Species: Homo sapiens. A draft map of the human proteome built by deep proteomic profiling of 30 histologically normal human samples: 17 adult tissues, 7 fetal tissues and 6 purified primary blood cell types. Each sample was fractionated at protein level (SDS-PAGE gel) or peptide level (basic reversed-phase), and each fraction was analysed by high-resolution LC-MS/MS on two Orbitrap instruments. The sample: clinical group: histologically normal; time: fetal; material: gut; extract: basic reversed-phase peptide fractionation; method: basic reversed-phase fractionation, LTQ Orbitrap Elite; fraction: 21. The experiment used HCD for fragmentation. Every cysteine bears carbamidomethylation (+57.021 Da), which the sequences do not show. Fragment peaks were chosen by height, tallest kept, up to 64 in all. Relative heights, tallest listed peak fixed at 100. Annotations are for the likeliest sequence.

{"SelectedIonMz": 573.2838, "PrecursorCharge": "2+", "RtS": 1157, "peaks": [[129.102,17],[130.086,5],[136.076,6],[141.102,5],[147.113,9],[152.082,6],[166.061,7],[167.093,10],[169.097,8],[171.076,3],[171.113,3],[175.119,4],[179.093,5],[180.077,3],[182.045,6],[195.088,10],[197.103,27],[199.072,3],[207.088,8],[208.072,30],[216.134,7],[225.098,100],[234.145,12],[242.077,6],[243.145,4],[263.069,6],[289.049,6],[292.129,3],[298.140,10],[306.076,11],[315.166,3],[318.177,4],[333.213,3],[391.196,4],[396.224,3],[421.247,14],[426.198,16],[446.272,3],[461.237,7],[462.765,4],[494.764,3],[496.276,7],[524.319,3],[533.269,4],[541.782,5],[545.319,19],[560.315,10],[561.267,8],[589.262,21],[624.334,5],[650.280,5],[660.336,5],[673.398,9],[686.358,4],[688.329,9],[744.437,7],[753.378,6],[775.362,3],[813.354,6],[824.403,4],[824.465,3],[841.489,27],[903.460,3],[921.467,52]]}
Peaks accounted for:
b2: 225.098
y8: 921.467
a2: 197.103
int(PAEQY): 589.262
y1-H2O: 129.102
int(PAEQ): 426.198
y2: 234.145
int(PAE): 298.140
int(PAEQYV): 688.329
y1: 147.113
int(PA): 169.097
b2-H2O: 207.088
y4: 496.276
y2-H2O: 216.134
y8++: 461.237
y6: 753.378
b7: 813.354
imm Y: 136.076
y1-NH3: 130.086
y5: 624.334
int(PA-CO): 141.102
int(QYV): 391.196
y8-H2O: 903.460
y3: 333.213
int(QY): 292.129
Rank 1: SHPAEQYVSK
Est. probability: 0.99
Formula: C50H76N14O17
Calculated monoisotopic mass: 1144.5513 Da
Matched intensity: 56%
Measured neutral mass: 1144.553 Da
Order taken from the database: S1-H2, P3-A4